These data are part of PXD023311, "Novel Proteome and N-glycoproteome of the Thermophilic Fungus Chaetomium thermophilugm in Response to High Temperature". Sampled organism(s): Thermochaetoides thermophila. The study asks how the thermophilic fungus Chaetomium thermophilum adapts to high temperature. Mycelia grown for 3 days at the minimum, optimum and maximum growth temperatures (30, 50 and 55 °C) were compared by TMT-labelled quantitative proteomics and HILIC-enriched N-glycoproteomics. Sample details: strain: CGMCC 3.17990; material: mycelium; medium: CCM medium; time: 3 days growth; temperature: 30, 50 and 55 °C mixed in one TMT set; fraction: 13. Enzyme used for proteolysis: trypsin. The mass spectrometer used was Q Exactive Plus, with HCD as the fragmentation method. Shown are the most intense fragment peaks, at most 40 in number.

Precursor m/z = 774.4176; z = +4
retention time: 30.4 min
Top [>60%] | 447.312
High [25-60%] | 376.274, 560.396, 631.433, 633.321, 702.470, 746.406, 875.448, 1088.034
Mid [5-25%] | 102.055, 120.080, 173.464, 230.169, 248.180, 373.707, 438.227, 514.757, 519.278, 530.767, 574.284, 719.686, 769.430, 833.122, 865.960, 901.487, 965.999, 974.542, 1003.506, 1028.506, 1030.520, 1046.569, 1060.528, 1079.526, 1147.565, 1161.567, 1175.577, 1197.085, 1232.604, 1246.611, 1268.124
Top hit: (tmt)-ASMNLEQGSPEK(tmt)AEEDFAAALAK(tmt)
ID confidence: very likely, 90%
Modified residues: a TMT 6/10/11-plex tag on the N-terminus, a TMT 6/10/11-plex tag on K12 and a TMT 6/10/11-plex tag on K23
Chemical formula: C126[13C]12H223N30[15N]3O44S
Monoisotopic mass: 3093.6261 Da
Matched intensity: 82%
Backbone bonds with an ion: 17 of 22
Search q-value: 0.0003
Protein match: Mitochondrial import receptor subunit-like protein (CTHT_0062880, G0SE88)
Location: 376-398
Protein's organism: Chaetomium thermophilum
Measured neutral mass: 3093.641 Da
Residues whose order the peaks leave open: A1-M3, P10-K12, A13-E14
Peak identities: 102.055 = imm. E | 120.080 = imm. F | 230.169 = intact tag | 376.274 = y1 | 447.312 = y2 | 519.278 = b3 | 560.396 = y3 | 631.433 = y4 | 633.321 = b4 | 702.470 = y5 | 746.406 = b5 | 865.960 = b12^2 | 875.448 = b6 | 965.999 = b14^2 | 974.542 = y14^2 | 1003.506 = b7 | 1030.520 = b15^2 | 1046.569 = y16^2 | 1060.528 = b8 | 1079.526 = b16-NH3^2 | 1088.034 = b16^2 | 1147.565 = b9 | 1161.567 = b17^2 | 1197.085 = b18^2 | 1232.604 = b19^2 | 1268.124 = b20^2